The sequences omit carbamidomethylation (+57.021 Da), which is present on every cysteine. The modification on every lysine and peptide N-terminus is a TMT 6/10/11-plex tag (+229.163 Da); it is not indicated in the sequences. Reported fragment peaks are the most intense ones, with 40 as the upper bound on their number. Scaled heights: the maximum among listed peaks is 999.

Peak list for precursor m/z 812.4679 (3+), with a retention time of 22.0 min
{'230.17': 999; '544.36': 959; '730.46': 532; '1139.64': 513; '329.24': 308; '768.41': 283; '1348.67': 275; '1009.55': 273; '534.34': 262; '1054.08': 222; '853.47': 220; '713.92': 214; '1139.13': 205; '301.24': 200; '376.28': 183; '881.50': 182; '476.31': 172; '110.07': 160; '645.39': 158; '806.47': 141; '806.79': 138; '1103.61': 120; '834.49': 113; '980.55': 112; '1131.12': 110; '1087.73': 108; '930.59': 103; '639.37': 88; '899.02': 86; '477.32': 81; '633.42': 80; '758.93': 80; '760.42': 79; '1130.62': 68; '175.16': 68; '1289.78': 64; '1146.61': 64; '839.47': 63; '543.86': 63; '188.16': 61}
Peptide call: VFYELQHSDKPVGTK
Conf.: near certain
Alternatives: none
PTMs: only the fixed ones
Molecular formula: C104[13C]12H182N23[15N]3O30
Calculated monoisotopic mass: 2434.3829 Da
Intensity explained: 80%
Backbone bonds with an ion: 12 of 14
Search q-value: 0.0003
Observed mass: 2434.382 Da
Order not fixed by the main ion series: S8-D9, G13-T14
Matched peaks: 110.07 is imm(H), 230.17 is intact tag, 301.24 is a1, 329.24 is b1, 376.28 is y1, 476.31 is b2, 534.34 is y3, 544.36 is y6++, 633.42 is y4, 639.37 is b3, 645.39 is y8++, 713.92 is y9++, 730.46 is y5, 768.41 is b4, 806.47 is parent-H2O+++, 806.79 is parent-NH3+++, 834.49 is y11++, 853.47 is b10++, 881.50 is b5, 899.02 is y12++, 980.55 is y13++, 1009.55 is b6, 1054.08 is y14++, 1087.73 is y6, 1146.61 is b7, 1289.78 is y8, 1348.67 is b9

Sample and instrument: The sample was prepared from Gallus gallus. Sample conditions: strain: specific-pathogen-free chicken; material: bursa of Fabricius; fraction: 8. Cleaved with trypsin. Acquired on Q Exactive Plus with HCD.